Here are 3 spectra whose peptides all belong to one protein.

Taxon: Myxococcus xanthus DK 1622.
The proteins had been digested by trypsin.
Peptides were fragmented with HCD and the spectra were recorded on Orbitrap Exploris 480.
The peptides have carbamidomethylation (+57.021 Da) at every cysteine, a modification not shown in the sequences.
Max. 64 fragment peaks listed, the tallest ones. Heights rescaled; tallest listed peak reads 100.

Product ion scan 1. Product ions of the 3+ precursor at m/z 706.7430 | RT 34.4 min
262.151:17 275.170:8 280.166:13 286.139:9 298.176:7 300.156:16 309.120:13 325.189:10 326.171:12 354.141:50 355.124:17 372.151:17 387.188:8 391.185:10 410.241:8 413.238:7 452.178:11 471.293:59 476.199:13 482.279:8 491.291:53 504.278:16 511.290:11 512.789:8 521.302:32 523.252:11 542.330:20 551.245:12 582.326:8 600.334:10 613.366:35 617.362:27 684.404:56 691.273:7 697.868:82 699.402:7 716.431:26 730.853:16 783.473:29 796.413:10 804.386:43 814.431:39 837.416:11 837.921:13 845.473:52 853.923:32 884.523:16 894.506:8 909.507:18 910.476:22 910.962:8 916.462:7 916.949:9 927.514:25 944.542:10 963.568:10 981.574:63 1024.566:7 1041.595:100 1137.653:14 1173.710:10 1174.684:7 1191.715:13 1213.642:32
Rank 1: LAGSVTAVDIPLPTVAAAPVQK (99%)
Fragment assignments: 275.17: y2, 280.17: PTV-H2O internal, 286.14: AVD internal, 298.18: PTV internal, 325.19: PVQ internal, 326.17: DIP internal, 387.19: TAVD internal, 410.24: b5-H2O, 471.29: y4, 491.29: y10^2, 511.29: b6-H2O, 542.33: y5, 582.33: b7-H2O, 600.33: b7, 613.37: y6, 684.40: y7, 699.40: b8, 783.47: y8, 796.41: b9-H2O, 814.43: b9, 884.52: y9, 909.51: b10-H2O, 927.51: b10, 963.57: y10-H2O, 981.57: y10, 1024.57: b11, 1137.65: b12, 1173.71: y12-H2O, 1174.68: y12-NH3, 1191.72: y12

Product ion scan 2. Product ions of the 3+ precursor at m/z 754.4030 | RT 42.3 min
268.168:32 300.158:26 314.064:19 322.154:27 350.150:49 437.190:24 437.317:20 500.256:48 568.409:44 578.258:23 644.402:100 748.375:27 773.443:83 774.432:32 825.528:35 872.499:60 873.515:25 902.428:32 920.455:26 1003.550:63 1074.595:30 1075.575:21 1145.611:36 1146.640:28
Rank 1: YWLDAVATPVAAMVEPVTSLK (99%)
Fragment assignments: 268.17: PVA internal, 300.16: LDA internal, 322.15: a2, 350.15: b2, 578.26: b4, 644.40: y6, 748.38: b6, 773.44: y7, 872.50: y8, 902.43: b8-H2O, 920.46: b8, 1003.55: y9, 1074.60: y10, 1145.61: y11

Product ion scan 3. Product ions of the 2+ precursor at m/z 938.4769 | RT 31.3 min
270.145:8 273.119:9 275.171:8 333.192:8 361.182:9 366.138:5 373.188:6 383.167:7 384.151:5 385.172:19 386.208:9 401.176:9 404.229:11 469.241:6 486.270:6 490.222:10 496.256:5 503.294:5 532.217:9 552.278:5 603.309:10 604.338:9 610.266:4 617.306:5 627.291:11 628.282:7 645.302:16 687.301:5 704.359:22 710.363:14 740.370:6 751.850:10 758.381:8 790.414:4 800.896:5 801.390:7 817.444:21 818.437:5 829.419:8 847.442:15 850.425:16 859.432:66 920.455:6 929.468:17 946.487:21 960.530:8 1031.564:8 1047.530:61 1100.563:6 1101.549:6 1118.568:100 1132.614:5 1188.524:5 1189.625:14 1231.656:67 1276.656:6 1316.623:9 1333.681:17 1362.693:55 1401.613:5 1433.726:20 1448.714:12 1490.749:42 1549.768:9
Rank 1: ISGQGAMLATELTLEDAR (99%)
Fragment assignments: 273.12: SGQ internal, 361.18: y3, 373.19: GAML internal, 386.21: b4, 490.22: y4, 496.26: b6-H2O, 603.31: y5, 617.31: a7, 627.29: b7-H2O, 628.28: b7-NH3, 645.30: b7, 704.36: y6, 740.37: b8-H2O, 758.38: b8, 800.90: y15-H2O^2, 801.39: y15-NH3^2, 817.44: y7, 829.42: b9, 929.47: p-H2O^2, 946.49: y8, 1047.53: y9, 1100.56: y10-H2O, 1101.55: y10-NH3, 1118.57: y10, 1231.66: y11, 1362.69: y12, 1433.73: y13, 1490.75: y14

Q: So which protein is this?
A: Polyketide synthase type I (MXAN_4529, Q1D3S6).